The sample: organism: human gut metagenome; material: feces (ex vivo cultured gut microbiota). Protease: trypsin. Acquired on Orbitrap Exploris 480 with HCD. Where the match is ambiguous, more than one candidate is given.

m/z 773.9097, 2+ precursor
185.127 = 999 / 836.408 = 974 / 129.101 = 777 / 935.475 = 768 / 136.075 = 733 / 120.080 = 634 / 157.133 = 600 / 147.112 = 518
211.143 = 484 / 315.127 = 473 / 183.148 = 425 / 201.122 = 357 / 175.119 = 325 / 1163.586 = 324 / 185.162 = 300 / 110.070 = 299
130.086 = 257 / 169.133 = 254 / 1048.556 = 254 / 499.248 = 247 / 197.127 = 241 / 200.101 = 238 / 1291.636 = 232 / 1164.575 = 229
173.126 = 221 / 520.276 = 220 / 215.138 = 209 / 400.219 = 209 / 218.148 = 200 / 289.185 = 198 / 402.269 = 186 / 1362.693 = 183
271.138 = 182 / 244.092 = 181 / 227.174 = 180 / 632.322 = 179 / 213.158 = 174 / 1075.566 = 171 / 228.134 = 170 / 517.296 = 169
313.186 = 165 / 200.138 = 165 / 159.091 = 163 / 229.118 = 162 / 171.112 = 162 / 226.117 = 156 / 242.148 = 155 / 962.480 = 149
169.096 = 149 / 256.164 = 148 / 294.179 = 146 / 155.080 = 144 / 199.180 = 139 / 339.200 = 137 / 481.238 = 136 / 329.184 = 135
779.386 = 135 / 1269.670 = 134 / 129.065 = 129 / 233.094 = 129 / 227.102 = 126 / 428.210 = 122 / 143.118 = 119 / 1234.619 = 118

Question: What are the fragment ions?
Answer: y(1) = 147.112 | y(2) = 218.148 | y(3) = 289.185 | y(4) = 402.269 | y(5) = 517.296 | y(6) = 632.322 | y(7) = 779.386 | y(8) = 836.408 | y(9) = 935.475 | y(10) = 1048.556 | y(11) = 1163.586 | y(12) = 1234.619 | y(13) = 1291.636 | y(14) = 1362.693 | b(2) = 185.127 | b(3) = 256.164 | b(4) = 313.186 | b(6) = 499.248 | y(1)-H2O = 129.101 | y(1)-NH3 = 130.086 | y(2)-H2O = 200.138 | y(2)-NH3 = 201.122 | b(6)-H2O = 481.238 | a(2) = 157.133 | internal AG = 129.065 | internal IV-CO = 185.162 | internal AAG = 200.101 | internal IV = 213.158 | internal DI = 229.118 | internal GAD = 244.092 | internal AAGA = 271.138 | internal AGAD = 315.127 | imm F = 120.080

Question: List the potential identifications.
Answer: LAAGADIVGFDDLAAK (99%)

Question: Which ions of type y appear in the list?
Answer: y1, y2, y3, y4, y5, y6, y7, y8, y9, y10, y11, y12, y13 and y14.